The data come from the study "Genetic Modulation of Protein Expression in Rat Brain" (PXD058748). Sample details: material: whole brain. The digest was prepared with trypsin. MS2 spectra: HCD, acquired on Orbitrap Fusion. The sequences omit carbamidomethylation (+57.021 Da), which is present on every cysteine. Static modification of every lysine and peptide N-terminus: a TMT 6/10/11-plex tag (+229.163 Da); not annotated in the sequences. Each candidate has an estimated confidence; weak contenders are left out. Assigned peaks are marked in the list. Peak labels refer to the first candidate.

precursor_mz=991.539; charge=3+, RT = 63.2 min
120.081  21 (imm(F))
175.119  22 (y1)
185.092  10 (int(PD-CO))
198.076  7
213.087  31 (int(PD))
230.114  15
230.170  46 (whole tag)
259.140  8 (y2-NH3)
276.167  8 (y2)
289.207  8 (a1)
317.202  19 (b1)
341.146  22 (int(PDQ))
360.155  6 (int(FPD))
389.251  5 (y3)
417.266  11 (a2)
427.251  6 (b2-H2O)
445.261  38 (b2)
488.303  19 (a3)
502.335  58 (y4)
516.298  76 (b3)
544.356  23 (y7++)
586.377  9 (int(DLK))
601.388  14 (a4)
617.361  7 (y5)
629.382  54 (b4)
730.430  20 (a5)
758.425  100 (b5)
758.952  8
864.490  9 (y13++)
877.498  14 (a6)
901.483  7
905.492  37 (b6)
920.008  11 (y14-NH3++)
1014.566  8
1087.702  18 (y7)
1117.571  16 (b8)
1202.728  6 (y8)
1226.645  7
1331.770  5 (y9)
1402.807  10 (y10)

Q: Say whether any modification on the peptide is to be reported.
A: No, none.

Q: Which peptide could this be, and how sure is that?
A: SQALEFPDQPDIAEDLKDLITR, 0.99

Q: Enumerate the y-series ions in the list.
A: y1, y2, y3, y4, y5, y7, y8, y9, y10 and y13.

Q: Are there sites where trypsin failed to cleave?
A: n = 1; after K17.

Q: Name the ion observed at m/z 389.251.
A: m/z 389.251, ion y3, the last 3 residues (ITR), charge 1+.